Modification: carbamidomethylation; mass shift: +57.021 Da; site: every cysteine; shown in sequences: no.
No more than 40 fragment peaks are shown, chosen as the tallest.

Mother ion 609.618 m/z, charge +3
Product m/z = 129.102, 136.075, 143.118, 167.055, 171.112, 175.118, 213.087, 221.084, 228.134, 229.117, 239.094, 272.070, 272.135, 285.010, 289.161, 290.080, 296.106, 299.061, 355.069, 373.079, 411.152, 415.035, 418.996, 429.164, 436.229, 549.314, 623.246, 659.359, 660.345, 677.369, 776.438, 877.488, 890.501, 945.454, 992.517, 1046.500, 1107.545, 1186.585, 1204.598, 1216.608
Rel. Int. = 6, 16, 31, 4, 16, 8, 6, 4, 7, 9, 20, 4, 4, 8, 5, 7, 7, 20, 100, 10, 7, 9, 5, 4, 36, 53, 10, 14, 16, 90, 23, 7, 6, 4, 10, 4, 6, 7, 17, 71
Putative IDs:
- GIECYPDN(deam)TVQIFNR, firm
PTMs: deamidation on N8
Molecular formula: C79H119N21O27S
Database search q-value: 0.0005
Source protein: Conserved repeat domain protein (Fjoh_3952, A5FCV7)
Taxon: Flavobacterium johnsoniae
Peak assignments: [(175.118, "y1"), (289.161, "y2"), (436.229, "y3"), (549.314, "y4"), (677.369, "y5"), (776.438, "y6"), (877.488, "y7"), (992.517, "y8"), (1107.545, "y9"), (1204.598, "y10"), (171.112, "b2"), (623.246, "b5"), (272.135, "y2-NH3"), (660.345, "y5-NH3"), (1186.585, "y10-H2O"), (143.118, "a2"), (213.087, "PD internal"), (228.134, "VQ internal"), (272.070, "EC-H2O internal"), (290.080, "EC internal"), (429.164, "PDN(deam)T internal"), (136.075, "immonium Y")]

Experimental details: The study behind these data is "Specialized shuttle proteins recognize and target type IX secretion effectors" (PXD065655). Organism(s): Flavobacterium johnsoniae. Sample details: strain: CJ1827 (streptomycin-resistant derivative of ATCC 17061); material: cell lysate; medium: Casitone Yeast Extract (CYE); extract: anti-GFP co-immunoprecipitation after DSSO cross-linking. The peptides come from proteins digested with trypsin. Run on Q Exactive Plus. These are deconvoluted peaks, so an ion of higher charge, the precursor included, can appear at its 1+ m/z.